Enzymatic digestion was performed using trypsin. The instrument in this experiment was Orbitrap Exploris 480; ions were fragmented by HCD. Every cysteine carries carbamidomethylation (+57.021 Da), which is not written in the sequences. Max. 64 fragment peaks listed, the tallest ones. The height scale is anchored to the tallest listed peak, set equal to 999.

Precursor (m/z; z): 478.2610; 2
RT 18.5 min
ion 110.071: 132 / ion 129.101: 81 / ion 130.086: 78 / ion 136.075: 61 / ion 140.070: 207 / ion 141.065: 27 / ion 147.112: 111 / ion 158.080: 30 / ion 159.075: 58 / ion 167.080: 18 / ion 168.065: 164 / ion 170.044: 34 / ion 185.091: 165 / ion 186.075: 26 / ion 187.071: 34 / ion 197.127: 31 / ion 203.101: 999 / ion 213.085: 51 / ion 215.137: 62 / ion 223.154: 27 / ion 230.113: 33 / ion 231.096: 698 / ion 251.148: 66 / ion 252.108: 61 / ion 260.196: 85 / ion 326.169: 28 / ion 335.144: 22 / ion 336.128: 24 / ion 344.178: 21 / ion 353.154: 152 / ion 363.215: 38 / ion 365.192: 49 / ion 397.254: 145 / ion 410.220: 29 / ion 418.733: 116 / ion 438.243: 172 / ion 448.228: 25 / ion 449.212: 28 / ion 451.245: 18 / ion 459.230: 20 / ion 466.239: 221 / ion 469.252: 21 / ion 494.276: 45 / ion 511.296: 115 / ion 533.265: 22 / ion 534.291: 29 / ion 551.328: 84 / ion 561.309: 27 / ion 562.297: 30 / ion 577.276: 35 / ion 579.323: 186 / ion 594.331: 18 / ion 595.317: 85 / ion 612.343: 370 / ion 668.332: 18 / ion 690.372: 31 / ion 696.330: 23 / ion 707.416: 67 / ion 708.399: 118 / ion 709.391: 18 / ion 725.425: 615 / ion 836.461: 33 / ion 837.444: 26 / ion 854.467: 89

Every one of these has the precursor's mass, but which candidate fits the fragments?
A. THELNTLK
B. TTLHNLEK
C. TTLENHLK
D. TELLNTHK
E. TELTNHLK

Option E, TELTNHLK. Looking at matched b and y ions, we get 4 for A, 3 for B, 7 for C, 7 for D and 11 for E.

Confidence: secure
Peaks accounted for:
a2 203.101
b2 231.096
y6 725.425
y5 612.343
internal LTNH 466.239
internal TNH 353.154
y3 397.254
Imm-H 110.071
y6-NH3 708.399
y7-H2O^2 418.733
y4 511.296
y1 147.112
y7 854.467
y5-NH3 595.317
y2 260.196
y1-H2O 129.101
y1-NH3 130.086
y6-H2O 707.416
internal HL 251.148
internal LT 215.137
internal NH 252.108
b2-H2O 213.085
internal NHL 365.192
y6^2 363.215
y7-H2O 836.461
internal LT-H2O 197.127
b3-H2O 326.169
internal HL-CO 223.154
y7-NH3 837.444
b6 696.330
internal TNH-H2O 335.144
parent-H2O^2 469.252
b3 344.178
y5-H2O 594.331
a6 668.332